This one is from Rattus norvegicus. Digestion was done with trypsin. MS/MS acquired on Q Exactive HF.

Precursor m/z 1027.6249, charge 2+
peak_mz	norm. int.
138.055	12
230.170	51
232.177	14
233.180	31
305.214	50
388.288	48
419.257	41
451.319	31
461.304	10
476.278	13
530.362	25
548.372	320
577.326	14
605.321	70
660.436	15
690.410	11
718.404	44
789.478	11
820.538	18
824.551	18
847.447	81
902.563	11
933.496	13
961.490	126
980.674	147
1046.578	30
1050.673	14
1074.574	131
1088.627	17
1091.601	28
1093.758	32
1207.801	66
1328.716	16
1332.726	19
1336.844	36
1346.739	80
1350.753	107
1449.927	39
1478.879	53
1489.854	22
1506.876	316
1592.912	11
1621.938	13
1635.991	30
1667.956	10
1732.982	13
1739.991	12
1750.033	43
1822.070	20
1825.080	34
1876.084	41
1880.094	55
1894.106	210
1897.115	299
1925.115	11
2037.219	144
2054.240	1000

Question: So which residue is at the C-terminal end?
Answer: Lysine, K.

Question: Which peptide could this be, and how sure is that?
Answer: (tmtpro)-NGELENIK(tmtpro)PK(tmtpro) - 99%

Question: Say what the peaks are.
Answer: 451.319 y1, 548.372 y2, 980.674 y3, 1093.758 y4, 1207.801 y5, 1336.844 y6, 1449.927 y7, 1635.991 y9, 419.257 b1, 476.278 b2, 605.321 b3, 718.404 b4, 847.447 b5, 961.490 b6, 1074.574 b7, 1506.876 b8, 530.362 y2-H2O, 1489.854 b8-NH3, 577.326 a3, 690.410 a4, 933.496 a6, 1046.578 a7, 1478.879 a8, 2054.240 p, 660.436 internal-NIK(tmtpro), 789.478 internal-ENIK(tmtpro), 305.214 tag ion

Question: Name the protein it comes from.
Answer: Platelet-activating factor acetylhydrolase IB subunit alpha2 (Pafah1b2, O35264), residues 87 to 96.

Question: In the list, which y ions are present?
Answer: y1, y2, y3, y4, y5, y6, y7 and y9.

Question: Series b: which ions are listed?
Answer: b1, b2, b3, b4, b5, b6, b7 and b8.